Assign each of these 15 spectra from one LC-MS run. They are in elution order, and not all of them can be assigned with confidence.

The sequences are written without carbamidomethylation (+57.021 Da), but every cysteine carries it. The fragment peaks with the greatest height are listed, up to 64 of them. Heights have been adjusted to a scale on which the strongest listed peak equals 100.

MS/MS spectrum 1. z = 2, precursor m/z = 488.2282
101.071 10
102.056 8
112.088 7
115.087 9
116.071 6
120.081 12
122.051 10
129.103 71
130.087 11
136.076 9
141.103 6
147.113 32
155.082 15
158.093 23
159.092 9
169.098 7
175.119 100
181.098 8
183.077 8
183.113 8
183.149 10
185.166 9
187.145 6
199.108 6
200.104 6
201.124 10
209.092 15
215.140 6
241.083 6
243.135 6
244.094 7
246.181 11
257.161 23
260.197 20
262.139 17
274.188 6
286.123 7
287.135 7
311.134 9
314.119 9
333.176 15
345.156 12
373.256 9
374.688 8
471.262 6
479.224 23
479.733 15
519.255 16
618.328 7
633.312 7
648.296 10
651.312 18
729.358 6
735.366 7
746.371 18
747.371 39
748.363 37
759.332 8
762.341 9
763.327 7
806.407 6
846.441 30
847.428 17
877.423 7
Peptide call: QAQEWADK - 95%
Mods: none
Backbone bonds with an ion: 6 of 7
Protein match: Intraflagellar transport protein 27 homolog (IFT27, A0A1D5PME6)
What each peak is:
- a1, 101.071
- imm(E), 102.056
- y1-H2O, 129.103
- y1-NH3, 130.087
- y1, 147.113
- imm(W), 159.092
- b2-NH3, 183.077
- b2, 200.104
- y2, 262.139
- b3-NH3, 311.134
- y3, 333.176
- parent-H2O^2, 479.224
- y4, 519.255
- y5, 648.296
- y6-NH3, 759.332

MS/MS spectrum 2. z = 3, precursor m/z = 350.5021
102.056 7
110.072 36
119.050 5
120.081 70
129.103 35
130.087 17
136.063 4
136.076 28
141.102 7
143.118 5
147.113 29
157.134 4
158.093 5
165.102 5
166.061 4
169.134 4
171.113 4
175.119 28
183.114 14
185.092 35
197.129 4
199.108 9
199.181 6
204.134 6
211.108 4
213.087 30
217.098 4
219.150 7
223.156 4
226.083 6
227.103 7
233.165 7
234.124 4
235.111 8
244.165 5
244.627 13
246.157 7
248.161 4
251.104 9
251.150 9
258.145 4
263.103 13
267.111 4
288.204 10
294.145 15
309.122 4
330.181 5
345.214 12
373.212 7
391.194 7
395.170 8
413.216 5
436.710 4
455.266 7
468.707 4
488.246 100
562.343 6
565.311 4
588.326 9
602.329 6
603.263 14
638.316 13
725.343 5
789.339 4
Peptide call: LFCM(ox)HPTK - 75%; else something else - 25%
What each peak is:
- imm(H), 110.072
- imm(F), 120.081
- y1-H2O, 129.103
- y1-NH3, 130.087
- y1, 147.113
- a2, 233.165
- y2, 248.161
- y3, 345.214
- y6^2, 395.170
- y7-CH4SO^2, 436.710
- y7^2, 468.707
- y5-CH4SO, 565.311
- y6-CH4SO, 725.343
- y6, 789.339

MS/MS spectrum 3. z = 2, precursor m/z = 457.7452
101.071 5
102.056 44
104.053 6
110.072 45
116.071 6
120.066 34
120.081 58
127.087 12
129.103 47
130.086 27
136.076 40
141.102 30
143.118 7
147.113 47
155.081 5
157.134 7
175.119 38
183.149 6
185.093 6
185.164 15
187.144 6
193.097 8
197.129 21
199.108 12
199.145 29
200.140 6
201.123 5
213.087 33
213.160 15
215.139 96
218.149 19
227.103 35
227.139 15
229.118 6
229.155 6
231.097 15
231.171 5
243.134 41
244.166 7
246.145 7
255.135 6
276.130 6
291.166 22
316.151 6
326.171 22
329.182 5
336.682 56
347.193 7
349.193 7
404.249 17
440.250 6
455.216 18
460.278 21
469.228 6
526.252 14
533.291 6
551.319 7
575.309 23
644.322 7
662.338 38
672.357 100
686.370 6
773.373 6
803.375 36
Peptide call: EIPDAELK - 65%; else something else - 35%
What each peak is:
- a1, 102.056
- y1-H2O, 129.103
- y1-NH3, 130.086
- y1, 147.113
- a2, 215.139
- b2, 243.134
- internal-IPD, 326.171
- y6^2, 336.682
- b4, 455.216
- y4, 460.278
- b5, 526.252
- y5, 575.309
- y6, 672.357

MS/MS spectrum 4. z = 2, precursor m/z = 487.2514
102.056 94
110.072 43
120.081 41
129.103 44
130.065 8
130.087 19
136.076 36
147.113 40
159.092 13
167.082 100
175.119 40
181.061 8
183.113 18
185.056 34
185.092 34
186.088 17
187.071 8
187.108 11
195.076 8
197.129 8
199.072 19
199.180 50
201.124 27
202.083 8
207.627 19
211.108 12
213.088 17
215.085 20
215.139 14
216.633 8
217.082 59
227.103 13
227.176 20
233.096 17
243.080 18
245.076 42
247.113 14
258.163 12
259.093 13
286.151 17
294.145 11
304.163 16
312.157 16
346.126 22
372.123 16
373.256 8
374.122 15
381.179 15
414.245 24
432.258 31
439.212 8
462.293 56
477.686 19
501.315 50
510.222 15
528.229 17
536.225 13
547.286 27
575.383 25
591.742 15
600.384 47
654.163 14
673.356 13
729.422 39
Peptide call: EDEVLNVR - 50%; else something else - 50%
What each peak is:
- a1, 102.056
- y1, 175.119
- a2, 217.082
- b2, 245.076
- a3, 346.126
- b3, 374.122
- y4, 501.315
- y5, 600.384
- y6, 729.422

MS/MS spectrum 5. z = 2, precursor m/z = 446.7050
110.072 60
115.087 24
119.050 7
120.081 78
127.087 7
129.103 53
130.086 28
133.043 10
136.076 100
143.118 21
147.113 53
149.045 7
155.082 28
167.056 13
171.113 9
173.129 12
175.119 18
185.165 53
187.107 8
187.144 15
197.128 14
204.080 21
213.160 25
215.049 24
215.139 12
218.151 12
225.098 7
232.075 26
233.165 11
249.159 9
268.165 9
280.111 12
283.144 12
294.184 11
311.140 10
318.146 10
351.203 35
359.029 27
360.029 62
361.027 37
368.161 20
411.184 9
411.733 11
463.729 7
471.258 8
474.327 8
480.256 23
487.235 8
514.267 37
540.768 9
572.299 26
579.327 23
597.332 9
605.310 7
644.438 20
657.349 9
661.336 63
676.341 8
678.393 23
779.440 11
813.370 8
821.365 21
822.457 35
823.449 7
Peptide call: ACFYGFK - 95%
Mods: only the fixed ones
Backbone bonds with an ion: 6 of 6
Protein match: E3 ubiquitin-protein ligase MYCBP2 (MYCBP2, A0A8V0X3S6)
What each peak is:
- imm(F), 120.081
- y1-H2O, 129.103
- y1-NH3, 130.086
- imm(C(cam)), 133.043
- imm(Y), 136.076
- y1, 147.113
- a2, 204.080
- b2, 232.075
- y2, 294.184
- y3, 351.203
- internal-FYG, 368.161
- y6^2, 411.184
- y4, 514.267
- y5, 661.336
- y6, 821.365

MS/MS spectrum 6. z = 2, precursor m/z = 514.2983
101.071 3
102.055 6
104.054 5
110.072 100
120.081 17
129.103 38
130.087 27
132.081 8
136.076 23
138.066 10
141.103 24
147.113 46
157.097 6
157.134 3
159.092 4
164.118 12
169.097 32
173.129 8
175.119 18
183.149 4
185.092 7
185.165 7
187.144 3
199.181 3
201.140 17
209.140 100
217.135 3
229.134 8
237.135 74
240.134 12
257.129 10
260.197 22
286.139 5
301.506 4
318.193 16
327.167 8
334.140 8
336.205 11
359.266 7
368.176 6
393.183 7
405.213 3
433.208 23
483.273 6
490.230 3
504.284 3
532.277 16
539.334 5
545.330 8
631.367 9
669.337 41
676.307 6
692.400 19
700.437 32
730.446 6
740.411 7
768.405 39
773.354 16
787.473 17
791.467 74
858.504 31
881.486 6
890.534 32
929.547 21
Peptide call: no peptide assigned

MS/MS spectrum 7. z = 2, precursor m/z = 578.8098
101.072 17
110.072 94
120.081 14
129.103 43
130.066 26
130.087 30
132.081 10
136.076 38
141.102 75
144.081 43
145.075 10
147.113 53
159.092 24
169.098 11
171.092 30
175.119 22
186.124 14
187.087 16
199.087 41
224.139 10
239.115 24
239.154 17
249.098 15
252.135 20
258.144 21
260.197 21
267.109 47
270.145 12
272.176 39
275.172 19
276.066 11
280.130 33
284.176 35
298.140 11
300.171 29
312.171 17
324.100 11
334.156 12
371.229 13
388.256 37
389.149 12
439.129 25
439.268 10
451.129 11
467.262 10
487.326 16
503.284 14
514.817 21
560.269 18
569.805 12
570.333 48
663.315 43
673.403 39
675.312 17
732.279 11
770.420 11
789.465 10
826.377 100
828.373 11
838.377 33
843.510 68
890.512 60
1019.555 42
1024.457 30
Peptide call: unassigned

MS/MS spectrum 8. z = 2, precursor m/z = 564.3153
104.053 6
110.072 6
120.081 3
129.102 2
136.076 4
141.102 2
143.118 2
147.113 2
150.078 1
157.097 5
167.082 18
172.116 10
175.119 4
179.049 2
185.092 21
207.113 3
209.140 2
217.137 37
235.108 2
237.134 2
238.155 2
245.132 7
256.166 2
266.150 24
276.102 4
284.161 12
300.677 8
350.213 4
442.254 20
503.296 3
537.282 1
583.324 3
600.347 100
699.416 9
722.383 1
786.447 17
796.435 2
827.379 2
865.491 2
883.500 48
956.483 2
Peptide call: MLPSVPGTAVR - 95%
Mods: none
Backbone bonds with an ion: 6 of 10
Protein match: Zinc finger MYM-type containing 4 (ZMYM4, A0A8V0YM13)
What each peak is:
- imm(M), 104.053
- internal-PS-CO, 157.097
- internal-PS-H2O, 167.082
- y1, 175.119
- internal-PS, 185.092
- a2, 217.137
- b2, 245.132
- internal-PSV-H2O, 266.150
- internal-PSV, 284.161
- y6^2, 300.677
- y7^2, 350.213
- y9^2, 442.254
- y5, 503.296
- y6-NH3, 583.324
- y6, 600.347
- y7, 699.416
- y8, 786.447
- y9-H2O, 865.491
- y9, 883.500

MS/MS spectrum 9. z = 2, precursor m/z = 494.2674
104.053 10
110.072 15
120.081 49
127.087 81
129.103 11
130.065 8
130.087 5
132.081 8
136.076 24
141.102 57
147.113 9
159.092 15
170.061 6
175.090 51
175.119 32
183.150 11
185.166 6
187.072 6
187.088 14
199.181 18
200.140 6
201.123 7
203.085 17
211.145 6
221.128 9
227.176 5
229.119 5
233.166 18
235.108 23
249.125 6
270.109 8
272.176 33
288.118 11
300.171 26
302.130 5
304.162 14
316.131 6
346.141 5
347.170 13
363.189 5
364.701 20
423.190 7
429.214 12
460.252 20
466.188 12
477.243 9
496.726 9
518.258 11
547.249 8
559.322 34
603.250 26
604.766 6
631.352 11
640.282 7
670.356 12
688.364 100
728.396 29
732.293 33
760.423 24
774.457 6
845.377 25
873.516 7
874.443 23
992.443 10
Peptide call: LWEVLGDR - 95%
Mods: none
Backbone bonds with an ion: 6 of 7
Protein match: Autophagy related 16 like 2 (ATG16L2, A0A8V0ZYB6)
What each peak is:
- imm(W), 159.092
- y1, 175.119
- a2, 272.176
- b2, 300.171
- y3, 347.170
- b3, 429.214
- y4, 460.252
- y5, 559.322
- y6-H2O, 670.356
- y6, 688.364
- y7, 874.443

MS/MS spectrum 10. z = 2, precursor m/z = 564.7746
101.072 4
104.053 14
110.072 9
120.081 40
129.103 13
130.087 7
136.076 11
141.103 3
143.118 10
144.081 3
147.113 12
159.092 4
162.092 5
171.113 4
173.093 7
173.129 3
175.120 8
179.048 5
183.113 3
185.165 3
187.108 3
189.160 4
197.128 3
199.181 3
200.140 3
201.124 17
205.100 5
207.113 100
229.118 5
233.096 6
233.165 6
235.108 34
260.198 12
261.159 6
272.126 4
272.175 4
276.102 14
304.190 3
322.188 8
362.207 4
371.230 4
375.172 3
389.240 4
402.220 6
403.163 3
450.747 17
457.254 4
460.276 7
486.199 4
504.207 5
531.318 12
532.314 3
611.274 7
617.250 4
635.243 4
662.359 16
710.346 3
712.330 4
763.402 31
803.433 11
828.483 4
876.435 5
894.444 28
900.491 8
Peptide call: AFM(ox)TMAAEIK - 98%
Mods: oxidation on M3
Backbone bonds with an ion: 7 of 9
What each peak is:
- imm(M), 104.053
- imm(F), 120.081
- y1-H2O, 129.103
- y1-NH3, 130.087
- y1, 147.113
- y2, 260.198
- internal-AAE, 272.126
- y3-H2O, 371.230
- internal-TMAA, 375.172
- y3, 389.240
- internal-MAAE, 403.163
- y4, 460.276
- y5, 531.318
- y6, 662.359
- y7, 763.402

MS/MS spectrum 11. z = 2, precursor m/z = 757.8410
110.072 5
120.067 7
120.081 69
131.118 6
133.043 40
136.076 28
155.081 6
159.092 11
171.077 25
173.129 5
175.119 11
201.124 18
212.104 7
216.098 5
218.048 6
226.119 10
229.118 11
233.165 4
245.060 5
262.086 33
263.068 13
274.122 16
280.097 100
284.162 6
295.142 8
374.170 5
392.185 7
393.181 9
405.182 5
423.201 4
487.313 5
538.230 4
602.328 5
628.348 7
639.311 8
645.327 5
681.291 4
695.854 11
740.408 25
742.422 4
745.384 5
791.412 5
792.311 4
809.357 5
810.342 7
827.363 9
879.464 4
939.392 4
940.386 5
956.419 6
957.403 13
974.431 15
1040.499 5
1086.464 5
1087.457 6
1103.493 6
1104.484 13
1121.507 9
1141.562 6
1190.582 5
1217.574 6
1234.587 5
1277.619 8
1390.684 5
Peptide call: unidentified

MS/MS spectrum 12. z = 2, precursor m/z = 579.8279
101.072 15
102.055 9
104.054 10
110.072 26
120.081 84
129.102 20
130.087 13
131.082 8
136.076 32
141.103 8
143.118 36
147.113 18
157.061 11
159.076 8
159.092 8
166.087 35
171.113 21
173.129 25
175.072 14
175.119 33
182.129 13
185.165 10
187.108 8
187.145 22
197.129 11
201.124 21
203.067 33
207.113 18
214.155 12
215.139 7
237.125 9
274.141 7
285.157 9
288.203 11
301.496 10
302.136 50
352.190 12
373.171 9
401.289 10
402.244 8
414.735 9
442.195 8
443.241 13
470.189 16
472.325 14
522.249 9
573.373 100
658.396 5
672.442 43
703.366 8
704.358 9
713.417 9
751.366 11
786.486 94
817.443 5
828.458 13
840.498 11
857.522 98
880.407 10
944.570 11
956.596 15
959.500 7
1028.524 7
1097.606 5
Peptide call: SDVARAALEVK - 35%; else something else - 65%
What each peak is:
- imm(E), 102.055
- y1-H2O, 129.102
- y1-NH3, 130.087
- y1, 147.113
- a2, 175.072
- b2, 203.067
- a3, 274.141
- b3, 302.136
- b4, 373.171
- y7, 786.486
- y8-NH3, 840.498
- y8, 857.522
- y9, 956.596

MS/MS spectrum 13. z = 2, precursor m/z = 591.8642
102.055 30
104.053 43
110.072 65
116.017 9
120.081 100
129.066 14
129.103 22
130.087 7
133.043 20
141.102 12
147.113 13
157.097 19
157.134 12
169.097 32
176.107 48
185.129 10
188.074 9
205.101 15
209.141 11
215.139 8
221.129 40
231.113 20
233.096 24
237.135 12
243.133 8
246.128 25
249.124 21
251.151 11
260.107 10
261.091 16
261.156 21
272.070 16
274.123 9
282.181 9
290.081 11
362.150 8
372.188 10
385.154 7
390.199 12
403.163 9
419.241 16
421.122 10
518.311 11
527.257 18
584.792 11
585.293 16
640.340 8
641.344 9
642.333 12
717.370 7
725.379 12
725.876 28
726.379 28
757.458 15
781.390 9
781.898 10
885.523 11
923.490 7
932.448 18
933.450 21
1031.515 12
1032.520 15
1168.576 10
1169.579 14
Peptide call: ALLQADGLILR - 50%; else something else - 50%
What each peak is:
- a2, 157.134
- b2, 185.129
- y7, 757.458
- y8, 885.523
Probably mixed in: FTMECLEPAIHVYELHENK (4+), giving y1 147.113, b2 249.124, y2 261.156, y3 390.199, y4 527.257, y5 640.340, y7 932.448, y8 1031.515, y9 1168.576

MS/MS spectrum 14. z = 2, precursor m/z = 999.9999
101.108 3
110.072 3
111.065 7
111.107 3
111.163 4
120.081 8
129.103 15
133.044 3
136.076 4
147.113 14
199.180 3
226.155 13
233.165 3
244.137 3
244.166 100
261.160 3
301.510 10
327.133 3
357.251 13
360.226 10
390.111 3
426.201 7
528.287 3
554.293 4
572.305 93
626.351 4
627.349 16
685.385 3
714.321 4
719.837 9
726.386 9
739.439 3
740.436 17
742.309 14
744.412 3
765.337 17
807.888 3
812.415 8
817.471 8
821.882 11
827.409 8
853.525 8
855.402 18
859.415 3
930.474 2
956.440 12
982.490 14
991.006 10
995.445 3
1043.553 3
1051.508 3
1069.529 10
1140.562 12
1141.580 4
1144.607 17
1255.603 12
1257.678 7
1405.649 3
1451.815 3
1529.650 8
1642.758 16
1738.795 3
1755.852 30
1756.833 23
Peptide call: no peptide assigned

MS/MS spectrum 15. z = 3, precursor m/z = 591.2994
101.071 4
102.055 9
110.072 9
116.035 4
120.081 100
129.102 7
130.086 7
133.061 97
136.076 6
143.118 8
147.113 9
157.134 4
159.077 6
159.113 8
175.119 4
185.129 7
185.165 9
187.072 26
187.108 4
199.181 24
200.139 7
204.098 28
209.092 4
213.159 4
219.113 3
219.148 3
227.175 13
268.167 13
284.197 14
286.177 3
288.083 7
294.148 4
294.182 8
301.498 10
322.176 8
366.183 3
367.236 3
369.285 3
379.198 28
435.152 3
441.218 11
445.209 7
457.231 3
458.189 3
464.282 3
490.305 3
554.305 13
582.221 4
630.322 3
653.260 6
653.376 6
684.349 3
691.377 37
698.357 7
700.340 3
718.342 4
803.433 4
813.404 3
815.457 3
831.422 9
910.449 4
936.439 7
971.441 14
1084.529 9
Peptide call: VLEDVTGEEFVLFM(ox)K - 95%
Mods: oxidation on M14
Backbone bonds with an ion: 7 of 14
What each peak is:
- imm(E), 102.055
- imm(F), 120.081
- y1-H2O, 129.102
- y1-NH3, 130.086
- y1, 147.113
- a2, 185.165
- b2, 213.159
- y2, 294.148
- y3, 441.218
- b4, 457.231
- y4-CH4SO, 490.305
- y4, 554.305
- y5, 653.376

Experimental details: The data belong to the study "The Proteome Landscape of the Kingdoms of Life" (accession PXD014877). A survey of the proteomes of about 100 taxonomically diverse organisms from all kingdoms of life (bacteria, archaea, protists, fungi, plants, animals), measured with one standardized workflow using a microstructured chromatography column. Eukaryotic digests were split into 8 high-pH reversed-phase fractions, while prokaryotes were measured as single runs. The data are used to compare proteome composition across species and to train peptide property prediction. Recorded for this sample: organism: Gallus gallus; fraction: high-pH fraction 7. Proteins were cut into peptides with trypsin. Fragmentation by HCD; spectra measured on Q Exactive.